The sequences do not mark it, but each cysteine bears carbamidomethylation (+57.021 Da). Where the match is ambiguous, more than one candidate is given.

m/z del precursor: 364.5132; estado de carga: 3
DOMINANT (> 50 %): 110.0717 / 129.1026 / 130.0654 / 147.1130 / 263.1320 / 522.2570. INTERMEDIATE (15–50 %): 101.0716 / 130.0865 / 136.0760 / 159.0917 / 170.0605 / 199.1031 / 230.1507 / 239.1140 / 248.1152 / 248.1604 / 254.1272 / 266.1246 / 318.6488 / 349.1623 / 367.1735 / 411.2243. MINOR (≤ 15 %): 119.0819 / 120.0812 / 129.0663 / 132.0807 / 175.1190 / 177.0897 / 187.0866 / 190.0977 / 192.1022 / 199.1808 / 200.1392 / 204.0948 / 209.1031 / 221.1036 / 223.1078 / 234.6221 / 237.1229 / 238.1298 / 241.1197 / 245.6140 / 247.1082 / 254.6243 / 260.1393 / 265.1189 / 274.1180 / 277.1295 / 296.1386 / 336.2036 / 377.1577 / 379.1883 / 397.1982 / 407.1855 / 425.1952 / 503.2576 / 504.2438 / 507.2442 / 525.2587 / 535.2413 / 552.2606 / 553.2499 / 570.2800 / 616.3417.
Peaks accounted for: 147.1130 y1; 248.1604 y2; 411.2243 y3; 129.0663 b2; 266.1246 b3; 367.1735 b4; 553.2499 b5; 277.1295 b5++; 129.1026 y1-H2O; 130.0865 y1-NH3; 230.1507 y2-H2O; 522.2570 y4-NH3; 248.1152 b3-H2O; 349.1623 b4-H2O; 535.2413 b5-H2O; 101.0716 a2; 238.1298 a3; 525.2587 a5; 209.1031 internal AH; 221.1036 internal HT-H2O; 237.1229 internal YT-CO; 239.1140 internal HT; 247.1082 internal YT-H2O; 265.1189 internal YT; 407.1855 internal HTW-H2O; 425.1952 internal HTW; 110.0717 Imm-H; 136.0760 Imm-Y; 159.0917 Imm-W
Ranked matches:
1) GAHTWQYTK	almost certain
Elemental formula: C50H70N14O14
Calculated monoisotopic mass: 1090.5196 Da
Precursor mass error: -1.7 ppm
Intensity explained: 60%
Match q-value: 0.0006
Species: Clostridioides difficile
Order not fixed by the main ion series: G1-A2

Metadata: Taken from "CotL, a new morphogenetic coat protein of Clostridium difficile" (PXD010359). Biological source: Clostridioides difficile 630. Recorded for this sample: strain: 630; material: spores; extract: total spore proteins, urea 8 M. Protease for the digest: trypsin. Acquired on Q Exactive HF with HCD.